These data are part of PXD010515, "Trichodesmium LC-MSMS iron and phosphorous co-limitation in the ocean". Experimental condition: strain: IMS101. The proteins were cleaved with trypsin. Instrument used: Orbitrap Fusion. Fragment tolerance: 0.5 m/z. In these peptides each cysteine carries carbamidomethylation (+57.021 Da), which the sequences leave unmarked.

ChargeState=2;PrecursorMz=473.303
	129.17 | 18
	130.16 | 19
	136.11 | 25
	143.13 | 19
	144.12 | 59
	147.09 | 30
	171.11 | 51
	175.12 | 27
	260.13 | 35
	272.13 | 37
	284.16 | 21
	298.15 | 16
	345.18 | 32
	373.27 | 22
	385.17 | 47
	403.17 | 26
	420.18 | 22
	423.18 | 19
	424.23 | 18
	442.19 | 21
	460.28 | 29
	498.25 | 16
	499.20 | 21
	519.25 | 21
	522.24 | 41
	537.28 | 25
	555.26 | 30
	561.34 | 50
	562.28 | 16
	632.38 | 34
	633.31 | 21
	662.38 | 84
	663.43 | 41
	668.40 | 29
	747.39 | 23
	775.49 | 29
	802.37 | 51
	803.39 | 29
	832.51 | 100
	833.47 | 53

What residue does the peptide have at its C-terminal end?
It is lysine (K).

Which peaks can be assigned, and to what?
ion	m/z
y_1 +K	147.09
y_2 +I	260.13
y_3 +I	373.27
y_4 +S	460.28
y_5 +T	561.34
y_6 +T	662.38
y_7 +I	775.49
y_8 +G	832.51
b_2 +LG	171.11
b_3 +I	284.16
b_4 +T	385.17
y_1-H2O	129.17
y_1-NH3	130.16
b_6-H2O	555.26
b_7-H2O	668.40
a_2	143.13
y_5+i	562.28
y_6+i	663.43
y_8+i	833.47

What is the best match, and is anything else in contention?
LGITTSIIK
Assignment confidence: 99%

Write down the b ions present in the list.
b2, b3 and b4.

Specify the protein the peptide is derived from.
Uncharacterized protein (Tery_2131, Q113F9), residues 37 to 45.

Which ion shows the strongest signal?
The annotation at m/z 832.51 is y_8, which stands for the last 8 residues (GITTSIIK), charge 1+.